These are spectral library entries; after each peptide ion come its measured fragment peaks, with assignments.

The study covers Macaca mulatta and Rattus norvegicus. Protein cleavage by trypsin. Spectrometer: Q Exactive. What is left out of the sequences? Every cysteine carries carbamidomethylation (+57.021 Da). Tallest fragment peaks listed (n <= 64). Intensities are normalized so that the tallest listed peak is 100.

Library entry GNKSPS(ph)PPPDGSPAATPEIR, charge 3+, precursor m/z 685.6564
147.1122; 12
152.0563; 10
157.0967; 4 <int SP-CO>
167.0810; 14 <int SP-H2O>
169.0964; 18 <int PA>
175.1178; 15 <y1>
185.0914; 6 <int SP>
195.1126; 7 <int PP>
209.0916; 4 <int PE-H2O>
226.1184; 9
227.1019; 6 <int PE>
230.0767; 7
240.1326; 13 <int PAA>
260.1968; 7
264.1330; 12
272.1716; 8 <a3>
283.1390; 7 <b3-NH3>
288.2016; 42 <y2>
310.1394; 8 <int PPD>
312.0470; 12
323.1696; 4
330.0578; 12
339.0778; 3
341.1831; 8 <int PAAT>
369.1867; 7 <b4-H2O>
374.1932; 7 <b8-H3PO4++>
387.1966; 11 <b4>
394.0037; 4
407.1895; 15 <int PPPD>
418.7358; 9 <y8-H2O++>
427.7382; 36 <y8++>
436.1825; 7
497.2740; 9 <y4-NH3>
509.0175; 6
514.2960; 56 <y4>
533.2328; 11
535.2614; 7
536.2477; 6
551.2477; 10 <int PPPDGS>
553.2711; 17 <b6-H3PO4>
583.3579; 4
587.8322; 4
605.8064; 12 <y12++>
615.3438; 36 <y5>
636.3191; 7
645.3252; 11 <y13-H2O++>
650.3242; 8 <b7-H3PO4>
654.3291; 17 <y13++>
668.3769; 8 <y6-H2O>
693.8595; 10
694.3500; 6 <y14-NH3++>
702.8551; 15 <y14++>
757.4172; 55 <y7>
854.4684; 100 <y8>
941.5104; 8 <y9>
949.5216; 4
998.5234; 23 <y10>
1085.5084; 8
1103.5247; 10
1113.5527; 15 <y11>
1183.4935; 8
1192.5946; 11 <y12-H2O>
1201.5096; 4
1210.6057; 28 <y12>
P(correct): 90%
Could also be: GNKS(ph)PSPPPDGSPAATPEIR (prob. 10%)

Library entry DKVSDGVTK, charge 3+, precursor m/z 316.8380
70.0294; 4
70.0657; 64
72.0775; 4
72.0813; 100 <immonium V>
74.0605; 5 <y1++>
84.0449; 19
84.0812; 65 <immonium K-NH3>
86.0969; 28
88.0398; 25 <a1>
101.1075; 3 <immonium K>
102.0549; 4
103.0214; 3
104.0531; 3
110.0714; 5
116.0704; 3 <y2-NH3++>
129.1021; 95 <y1-H2O>
130.0495; 4
130.0865; 22 <y1-NH3>
139.0862; 6
147.1124; 46 <y1>
153.1011; 3
157.0965; 4 <int GV>
159.1124; 3 <int VS-CO>
162.0220; 3
167.0816; 5
171.0744; 3
174.1180; 3 <y3++>
175.1182; 23
187.1070; 5 <int VS>
191.6189; 5
201.1230; 3 <int VT>
203.9562; 4
209.0911; 4
213.1219; 4
222.0973; 5
226.1172; 17 <b2-H2O>
226.6102; 5
230.1490; 16 <y2-H2O>
234.1438; 3
235.9578; 4
244.1280; 11 <b2>
246.1835; 3
248.1600; 73 <y2>
257.2472; 10
268.1298; 5
271.9942; 3
272.1714; 3
286.1497; 3
304.1613; 14
313.1514; 9
325.1862; 6 <b3-H2O>
328.1718; 4
343.1952; 11 <b3>
347.2265; 4 <y3>
352.1978; 3
369.2224; 20
404.2493; 14 <y4>
412.2181; 13 <b4-H2O>
417.2437; 11 <y8++>
430.2274; 9 <b4>
438.2440; 4
466.2344; 16
467.2849; 4
648.5069; 3
P(correct): 99%